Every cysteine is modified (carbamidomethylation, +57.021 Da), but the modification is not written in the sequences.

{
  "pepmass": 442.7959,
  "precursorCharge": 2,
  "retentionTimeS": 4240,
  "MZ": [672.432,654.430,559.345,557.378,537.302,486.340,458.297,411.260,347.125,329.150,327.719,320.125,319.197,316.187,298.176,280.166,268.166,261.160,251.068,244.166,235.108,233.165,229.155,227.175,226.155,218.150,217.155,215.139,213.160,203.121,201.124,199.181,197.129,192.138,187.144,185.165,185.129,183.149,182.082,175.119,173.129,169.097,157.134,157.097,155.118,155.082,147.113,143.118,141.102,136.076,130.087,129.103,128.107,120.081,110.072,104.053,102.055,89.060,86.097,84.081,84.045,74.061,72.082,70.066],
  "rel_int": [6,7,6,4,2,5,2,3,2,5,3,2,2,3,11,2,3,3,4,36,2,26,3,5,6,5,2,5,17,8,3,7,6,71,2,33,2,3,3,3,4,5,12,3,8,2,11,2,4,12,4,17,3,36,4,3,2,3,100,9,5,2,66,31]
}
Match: VLLTTLPK [probable]
PTMs: none
Error: +3.4 ppm
Intensity explained: 57%
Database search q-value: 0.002
Neutral mass: 883.577 Da
Identified fragments: 147.113 (y1); 244.166 (y2); 458.297 (y4); 559.345 (y5); 672.432 (y6); 213.160 (b2); 129.103 (y1-H2O); 130.087 (y1-NH3); 226.155 (y2-H2O); 185.165 (a2); 187.144 (int LT-CO); 197.129 (int LT-H2O); 199.181 (int LL-CO); 215.139 (int LT); 227.175 (int LL); 298.176 (int LTT-H2O); 316.187 (int LTT); 70.066 (Imm-P); 72.082 (Imm-V); 74.061 (Imm-T); 84.081 (Imm-K-NH3); 86.097 (Imm-L/I)

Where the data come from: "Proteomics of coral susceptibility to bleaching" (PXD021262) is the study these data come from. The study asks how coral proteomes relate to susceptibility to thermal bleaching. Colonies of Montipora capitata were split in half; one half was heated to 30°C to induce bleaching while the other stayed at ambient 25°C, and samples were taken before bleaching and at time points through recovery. Peptides were generated by digestion with trypsin. Fragmentation: HCD; instrument: Q Exactive.